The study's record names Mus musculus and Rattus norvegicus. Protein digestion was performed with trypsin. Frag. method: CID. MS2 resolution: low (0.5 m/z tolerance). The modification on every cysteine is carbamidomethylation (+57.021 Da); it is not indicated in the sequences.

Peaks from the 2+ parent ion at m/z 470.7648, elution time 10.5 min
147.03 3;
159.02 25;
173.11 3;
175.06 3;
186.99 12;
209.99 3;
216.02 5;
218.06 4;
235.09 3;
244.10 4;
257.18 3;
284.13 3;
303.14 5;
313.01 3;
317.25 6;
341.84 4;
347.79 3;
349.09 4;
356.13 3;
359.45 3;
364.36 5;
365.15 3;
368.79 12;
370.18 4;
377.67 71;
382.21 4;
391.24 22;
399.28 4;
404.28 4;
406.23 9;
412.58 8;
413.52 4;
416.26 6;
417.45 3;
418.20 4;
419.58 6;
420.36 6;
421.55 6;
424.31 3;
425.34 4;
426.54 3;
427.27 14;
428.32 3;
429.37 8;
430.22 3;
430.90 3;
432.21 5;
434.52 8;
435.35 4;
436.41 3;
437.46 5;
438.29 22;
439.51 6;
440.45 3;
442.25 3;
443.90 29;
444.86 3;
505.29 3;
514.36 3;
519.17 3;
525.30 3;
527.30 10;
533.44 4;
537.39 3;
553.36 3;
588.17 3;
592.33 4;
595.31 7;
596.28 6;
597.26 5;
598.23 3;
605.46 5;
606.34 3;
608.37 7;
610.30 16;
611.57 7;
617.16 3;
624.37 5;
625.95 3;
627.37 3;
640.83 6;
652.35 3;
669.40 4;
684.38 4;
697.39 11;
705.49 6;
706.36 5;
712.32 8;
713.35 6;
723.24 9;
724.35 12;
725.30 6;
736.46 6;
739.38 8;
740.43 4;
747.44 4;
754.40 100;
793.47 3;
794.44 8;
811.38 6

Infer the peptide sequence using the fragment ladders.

The precursor appears at m/z 470.7648 with charge 2+; its neutral mass is 939.515 Da.

The y series goes from the C-terminus, and its starting value is water plus a proton (19.018):
y1 147.03: +128.01 = K/Q
y2 218.06: +71.03 = A
y3 317.25: +99.19 = V
y4 416.26: +99.01 = V
y5 553.36: +137.10 = H
y6 610.30: +56.94 = G
y7 697.39: +87.09 = S
y8 754.40: +57.01 = G
Final y -> MH+: 186.12 = a gap that could be W, or A + D, or E + G, or S + V

The b series goes from the N-terminus, and its starting value is a proton (1.007):
b ion 186.99: +185.98 = a gap that could be W, or A + D, or E + G, or S + V
b ion 244.10: +57.11 = G
b ion 525.30: +281.20 = residues not identified by this step
b ion 624.37: +99.07 = V
b ion 723.24: +98.87 = V
b ion 794.44: +71.20 = A
From the last b ion to the whole peptide (MH+, less water): 128.07 = K/Q

Putting the steps together: <185.98>GSGHVVA(K/Q). This is not a full sequence.

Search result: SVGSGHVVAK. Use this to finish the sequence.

Gap 185.98 -> SV (186.100)
Peptide mass: 939.514 Da (calculated).

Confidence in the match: high
Peak assignments: 147.03: y(1) | 218.06: y(2) | 317.25: y(3) | 416.26: y(4) | 553.36: y(5) | 610.30: y(6) | 697.39: y(7) | 754.40: y(8) | 377.67: y(8) 2+ | 427.27: y(9) 2+ | 186.99: b(2) | 244.10: b(3) | 525.30: b(6) | 624.37: b(7) | 723.24: b(8) | 794.44: b(9) | 368.79: y(8)-H2O 2+ | 370.18: b(5)-H2O | 159.02: a(2) | 303.14: a(4)